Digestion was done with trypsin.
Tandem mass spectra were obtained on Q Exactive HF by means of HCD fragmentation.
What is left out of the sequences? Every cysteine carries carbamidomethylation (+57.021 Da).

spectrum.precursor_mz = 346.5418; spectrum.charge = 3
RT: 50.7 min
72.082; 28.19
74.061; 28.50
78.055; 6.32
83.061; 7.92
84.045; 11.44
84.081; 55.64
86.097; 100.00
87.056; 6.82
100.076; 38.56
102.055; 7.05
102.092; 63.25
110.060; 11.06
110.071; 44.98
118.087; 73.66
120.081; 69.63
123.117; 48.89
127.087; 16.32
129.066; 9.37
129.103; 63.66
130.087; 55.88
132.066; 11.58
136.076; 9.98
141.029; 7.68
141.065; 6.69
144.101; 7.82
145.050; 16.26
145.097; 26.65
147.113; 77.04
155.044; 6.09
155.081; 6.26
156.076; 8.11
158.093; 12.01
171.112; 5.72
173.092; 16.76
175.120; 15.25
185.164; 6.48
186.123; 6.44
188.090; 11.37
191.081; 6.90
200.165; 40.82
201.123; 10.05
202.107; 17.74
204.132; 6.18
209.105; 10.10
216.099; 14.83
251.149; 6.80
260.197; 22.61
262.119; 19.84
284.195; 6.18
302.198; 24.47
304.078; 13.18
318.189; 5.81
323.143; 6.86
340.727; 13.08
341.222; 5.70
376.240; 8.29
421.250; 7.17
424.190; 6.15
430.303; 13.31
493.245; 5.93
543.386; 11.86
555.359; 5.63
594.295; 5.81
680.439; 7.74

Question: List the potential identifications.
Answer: ATNAHLGILK
Confidence: 99%
Other contenders: none in contention

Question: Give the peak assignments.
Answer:
74.061 → y1²⁺
84.081 → imm(K-NH3)
86.097 → imm(L/I)
87.056 → imm(N)
110.071 → imm(H)
129.103 → y1-H2O
130.087 → y1-NH3
145.097 → a2
147.113 → y1
155.081 → b2-H2O
173.092 → b2
260.197 → y2
284.195 → internal LGI
340.727 → y6²⁺
430.303 → y4
543.386 → y5
680.439 → y6